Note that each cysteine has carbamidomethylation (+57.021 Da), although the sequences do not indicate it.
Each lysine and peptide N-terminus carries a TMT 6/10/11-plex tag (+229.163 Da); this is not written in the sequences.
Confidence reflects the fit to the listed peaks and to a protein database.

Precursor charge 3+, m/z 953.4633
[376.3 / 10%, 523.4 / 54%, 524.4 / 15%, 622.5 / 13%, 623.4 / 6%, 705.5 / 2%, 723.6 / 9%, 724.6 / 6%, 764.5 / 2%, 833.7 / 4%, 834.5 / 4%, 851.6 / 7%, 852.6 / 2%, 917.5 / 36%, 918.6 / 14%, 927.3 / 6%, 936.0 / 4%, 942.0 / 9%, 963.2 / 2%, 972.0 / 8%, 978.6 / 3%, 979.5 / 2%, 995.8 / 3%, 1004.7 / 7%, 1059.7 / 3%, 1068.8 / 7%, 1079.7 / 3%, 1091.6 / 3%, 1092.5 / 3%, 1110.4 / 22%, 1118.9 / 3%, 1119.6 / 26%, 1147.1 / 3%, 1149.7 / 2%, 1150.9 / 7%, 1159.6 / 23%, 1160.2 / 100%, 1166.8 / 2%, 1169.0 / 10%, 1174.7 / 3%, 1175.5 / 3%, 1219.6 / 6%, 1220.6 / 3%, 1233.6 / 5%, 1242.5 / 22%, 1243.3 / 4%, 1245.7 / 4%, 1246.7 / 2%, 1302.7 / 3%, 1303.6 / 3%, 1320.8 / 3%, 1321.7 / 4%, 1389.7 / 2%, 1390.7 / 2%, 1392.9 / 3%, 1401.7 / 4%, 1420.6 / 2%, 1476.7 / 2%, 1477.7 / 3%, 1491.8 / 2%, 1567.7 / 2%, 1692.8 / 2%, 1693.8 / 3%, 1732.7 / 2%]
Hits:
  VEQN(deam)SEPCAGSSSESDLQTVFK - 70%
  VEQ(deam)NSEPCAGSSSESDLQTVFK - 25%
Too few site-determining ions to place the modification firmly.
Taxon: Homo sapiens
Peaks accounted for (first sequence): 376.3 (y1), 523.4 (y2), 622.5 (y3), 723.6 (y4), 851.6 (y5), 1166.8 (y8), 917.5 (b6), 1174.7 (b8), 1245.7 (b9), 1302.7 (b10), 1389.7 (b11), 1476.7 (b12), 1692.8 (b14), 1004.7 (b17²⁺), 1169.0 (b20²⁺), 1242.5 (b21²⁺), 705.5 (y4-H2O), 833.7 (y5-H2O), 1149.7 (y8-NH3), 1159.6 (b20-H2O²⁺), 1110.4 (b19-H2O²⁺ or b19-NH3²⁺), 524.4 (y2 13C), 623.4 (y3 13C), 724.6 (y4 13C), 852.6 (y5 13C), 918.6 (b6 13C), 1246.7 (b9 13C), 1303.6 (b10 13C), 1390.7 (b11 13C)

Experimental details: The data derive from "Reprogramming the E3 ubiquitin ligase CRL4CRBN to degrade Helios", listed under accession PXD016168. Derived from Homo sapiens. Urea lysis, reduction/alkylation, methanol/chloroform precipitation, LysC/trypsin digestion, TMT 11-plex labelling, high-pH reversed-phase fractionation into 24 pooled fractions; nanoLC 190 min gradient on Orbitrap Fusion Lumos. Recorded for this sample: run type: fraction series; strain: Jurkat; material: cells; health: T-cell acute lymphoblastic leukemia cell line; time: 4 hours; tmt channels: vehicle (DMSO) x3, ALV1 1 µM, ALV2 1 µM; fraction: 20. Peptides were produced with trypsin as the protease. How were the spectra acquired? On Orbitrap Fusion Lumos, using CID. MS2 resolution: low (0.5 m/z tolerance).